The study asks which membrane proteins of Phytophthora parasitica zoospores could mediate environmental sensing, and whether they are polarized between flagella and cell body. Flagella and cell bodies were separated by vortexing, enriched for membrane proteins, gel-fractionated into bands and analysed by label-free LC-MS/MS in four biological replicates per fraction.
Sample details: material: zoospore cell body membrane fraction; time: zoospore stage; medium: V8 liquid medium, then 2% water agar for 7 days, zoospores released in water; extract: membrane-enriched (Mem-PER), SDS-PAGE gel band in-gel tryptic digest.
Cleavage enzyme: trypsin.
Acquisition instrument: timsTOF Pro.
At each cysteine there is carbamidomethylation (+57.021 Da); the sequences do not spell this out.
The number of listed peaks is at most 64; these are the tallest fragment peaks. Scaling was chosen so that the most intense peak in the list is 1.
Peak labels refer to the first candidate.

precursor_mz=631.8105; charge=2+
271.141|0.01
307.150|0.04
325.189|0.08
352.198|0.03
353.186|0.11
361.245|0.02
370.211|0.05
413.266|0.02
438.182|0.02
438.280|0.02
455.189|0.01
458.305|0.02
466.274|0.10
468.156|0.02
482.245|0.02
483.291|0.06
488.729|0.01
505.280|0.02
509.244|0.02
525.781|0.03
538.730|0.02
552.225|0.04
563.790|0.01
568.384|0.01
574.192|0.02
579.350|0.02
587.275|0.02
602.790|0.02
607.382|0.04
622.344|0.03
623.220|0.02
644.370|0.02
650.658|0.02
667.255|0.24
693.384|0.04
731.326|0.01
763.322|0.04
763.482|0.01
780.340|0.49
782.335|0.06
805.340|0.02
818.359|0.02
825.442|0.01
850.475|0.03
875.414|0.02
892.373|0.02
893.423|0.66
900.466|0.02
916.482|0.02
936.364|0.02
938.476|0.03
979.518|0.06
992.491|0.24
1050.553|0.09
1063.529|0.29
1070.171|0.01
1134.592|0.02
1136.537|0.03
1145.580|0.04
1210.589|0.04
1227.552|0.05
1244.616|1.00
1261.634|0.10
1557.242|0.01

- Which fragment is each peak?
  438.182 -> y3 +MCK, 552.225 -> y4 +N, 667.255 -> y5 +D, 780.340 -> y6 +I, 893.423 -> y7 +I, 992.491 -> y8 +V, 1063.529 -> y9 +A, 271.141 -> b3 +QAA, 370.211 -> b4 +V, 483.291 -> b5 +I, 825.442 -> b8 +IDN, 763.322 -> y6-NH3, 875.414 -> y7-H2O, 352.198 -> b4-H2O, 353.186 -> b4-NH3, 466.274 -> b5-NH3, 579.350 -> b6-NH3, 693.384 -> b7-H2O, 938.476 -> b9-H2O

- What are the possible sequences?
  QAAVIIDNMCK (secure)

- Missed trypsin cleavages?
  No.

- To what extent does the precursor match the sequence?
  theoretical_mz=631.8152; error=-7.5 ppm.

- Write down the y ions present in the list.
  y3, y4, y5, y6, y7, y8 and y9.

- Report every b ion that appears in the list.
  b3, b4, b5 and b8.